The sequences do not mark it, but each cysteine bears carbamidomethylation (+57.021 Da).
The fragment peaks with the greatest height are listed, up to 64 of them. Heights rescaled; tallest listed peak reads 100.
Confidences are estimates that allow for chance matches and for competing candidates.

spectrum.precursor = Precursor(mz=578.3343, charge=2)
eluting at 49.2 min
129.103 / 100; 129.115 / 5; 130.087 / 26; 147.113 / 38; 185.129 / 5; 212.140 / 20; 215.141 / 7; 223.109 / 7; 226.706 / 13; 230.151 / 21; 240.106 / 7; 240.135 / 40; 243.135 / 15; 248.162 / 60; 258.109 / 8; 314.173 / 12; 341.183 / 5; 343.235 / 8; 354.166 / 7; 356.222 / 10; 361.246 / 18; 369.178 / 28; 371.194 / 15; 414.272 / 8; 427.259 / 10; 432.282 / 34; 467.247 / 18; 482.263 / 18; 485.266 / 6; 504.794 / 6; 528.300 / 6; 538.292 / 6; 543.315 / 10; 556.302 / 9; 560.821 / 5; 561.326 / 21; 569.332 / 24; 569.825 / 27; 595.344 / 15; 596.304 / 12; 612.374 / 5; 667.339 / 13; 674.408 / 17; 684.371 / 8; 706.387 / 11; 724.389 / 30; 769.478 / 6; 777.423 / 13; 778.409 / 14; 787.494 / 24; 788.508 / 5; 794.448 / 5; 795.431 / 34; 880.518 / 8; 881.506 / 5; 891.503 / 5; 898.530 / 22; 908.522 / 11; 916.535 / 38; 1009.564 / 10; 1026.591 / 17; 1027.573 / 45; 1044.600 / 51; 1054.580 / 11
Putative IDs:
1. KQ[Ammonia-loss]ELLEALTK (prob. 75%)
Precursor neutral mass: 1154.654 Da
Annotation: 129.103 y1-H2O | 130.087 y1-NH3 | 147.113 y1 | 185.129 internal AL | 212.140 a2 | 215.141 internal LT | 223.109 b2-NH3 | 230.151 y2-H2O | 240.135 b2 | 243.135 internal EL | 248.162 y2 | 314.173 internal LEA | 341.183 a3 | 343.235 y3-H2O | 354.166 internal Q[Ammonia-loss]EL | 356.222 internal ELL | 361.246 y3 | 369.178 b3 | 414.272 y4-H2O | 427.259 internal LLEA | 432.282 y4 | 482.263 b4 | 485.266 internal ELLE | 543.315 y5-H2O | 561.326 y5 | 569.332 precursor-H2O++ | 569.825 precursor-NH3++ | 595.344 b5 | 674.408 y6 | 706.387 b6-H2O | 724.389 b6 | 769.478 y7-H2O | 777.423 b7-H2O | 778.409 b7-NH3 | 787.494 y7 | 795.431 b7 | 880.518 a8 | 898.530 y8-H2O | 908.522 b8 | 916.535 y8 | 1009.564 b9 | 1027.573 y9

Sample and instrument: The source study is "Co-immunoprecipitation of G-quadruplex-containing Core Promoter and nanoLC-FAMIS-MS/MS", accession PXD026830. This sample is of Homo sapiens origin. Sample conditions: strain: HEK293T; material: nuclear extract; extract: pull-down with biotinylated G4-containing core promoter DNA; treatment: vehicle (DMSO). Proteins were proteolysed with trypsin. The mass spectrometer used was Orbitrap Exploris 480, with HCD as the fragmentation method.